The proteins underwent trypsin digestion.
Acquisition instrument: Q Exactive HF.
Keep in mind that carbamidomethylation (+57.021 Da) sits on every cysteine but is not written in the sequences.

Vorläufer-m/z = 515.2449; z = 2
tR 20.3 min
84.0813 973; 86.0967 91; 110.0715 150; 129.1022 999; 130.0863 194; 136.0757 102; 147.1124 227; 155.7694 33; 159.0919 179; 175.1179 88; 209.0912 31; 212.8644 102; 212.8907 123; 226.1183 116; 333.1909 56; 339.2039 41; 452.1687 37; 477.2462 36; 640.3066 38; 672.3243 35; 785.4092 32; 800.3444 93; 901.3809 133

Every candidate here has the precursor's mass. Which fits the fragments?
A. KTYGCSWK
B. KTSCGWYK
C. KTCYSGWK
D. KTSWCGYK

Option C: KTCYSGWK. Series b and y, matched ions: 4 for A, 3 for B, 6 for C and 3 for D.

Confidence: 99%
Peaks accounted for: 84.0813 [immonium K-NH3]; 129.1022 [y1-H2O+]; 130.0863 [y1-NH3+]; 136.0757 [immonium Y]; 147.1124 [y1+]; 159.0919 [immonium W]; 333.1909 [y2+]; 477.2462 [y4+]; 640.3066 [y5+]; 800.3444 [y6+]; 901.3809 [y7+]